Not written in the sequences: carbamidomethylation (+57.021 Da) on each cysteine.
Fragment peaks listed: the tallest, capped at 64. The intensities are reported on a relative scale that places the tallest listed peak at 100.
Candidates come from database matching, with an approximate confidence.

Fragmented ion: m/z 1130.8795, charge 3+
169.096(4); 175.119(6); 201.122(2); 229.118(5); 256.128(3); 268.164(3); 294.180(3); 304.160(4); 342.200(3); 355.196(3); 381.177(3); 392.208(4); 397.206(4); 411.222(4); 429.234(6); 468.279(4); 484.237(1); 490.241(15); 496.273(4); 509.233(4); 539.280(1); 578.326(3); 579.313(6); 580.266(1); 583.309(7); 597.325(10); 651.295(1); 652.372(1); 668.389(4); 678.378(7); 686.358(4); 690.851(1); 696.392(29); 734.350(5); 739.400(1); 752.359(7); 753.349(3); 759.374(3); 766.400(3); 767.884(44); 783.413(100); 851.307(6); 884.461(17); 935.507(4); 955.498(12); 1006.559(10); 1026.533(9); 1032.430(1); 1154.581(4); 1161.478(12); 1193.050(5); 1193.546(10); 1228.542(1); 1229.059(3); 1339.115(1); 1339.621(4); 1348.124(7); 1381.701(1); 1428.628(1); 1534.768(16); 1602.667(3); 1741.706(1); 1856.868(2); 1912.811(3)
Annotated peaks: 175.119 = y1, 304.160 = y2, 490.241 = y3, 686.358 = y5, 783.413 = y6, 392.208 = y6²⁺, 884.461 = y7, 955.498 = y8, 1026.533 = y9, 1154.581 = y10, 690.851 = y12²⁺, 1534.768 = y14, 767.884 = y14²⁺, 1193.050 = y22²⁺, 1228.542 = y23²⁺, 1348.124 = y26²⁺, 229.118 = b2, 342.200 = b3, 429.234 = b4, 597.325 = b6, 696.392 = b7, 935.507 = b10, 1006.559 = b11, 1856.868 = b19, 766.400 = y6-NH3, 759.374 = y14-NH3²⁺, 1339.115 = y26-H2O²⁺, 1339.621 = y26-NH3²⁺, 411.222 = b4-H2O, 579.313 = b6-H2O, 678.378 = b7-H2O, 201.122 = a2, 169.096 = int(PA), 256.128 = int(SPA), 268.164 = int(PAV), 294.180 = int(PPV), 355.196 = int(SPAV), 381.177 = int(EPGP), 509.233 = int(PGPEQ), 1193.546 = y22²⁺ M+1
Best hit: EVLSPAVPAAAPSSSM[+15.9949]SEEPGPEQAATPPVWER - 99%
Modified residues: oxidation on M16; Molecular formula: C147H228N38O52S; Calculated monoisotopic mass: 3389.6086 Da; Precursor mass error: +2.4 ppm; Bonds covered: 18 of 32; From protein: Zinc finger protein 414 (ZNF414, Q96IQ9); Protein's organism: Homo sapiens; Order not shown by the fragments: E1-V2, P5-A6, P8-A10, P12-E19, P20-G21, P22-E23, P29-V30

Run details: Sample species: Homo sapiens. The digest was prepared with trypsin. Peptides were fragmented with HCD.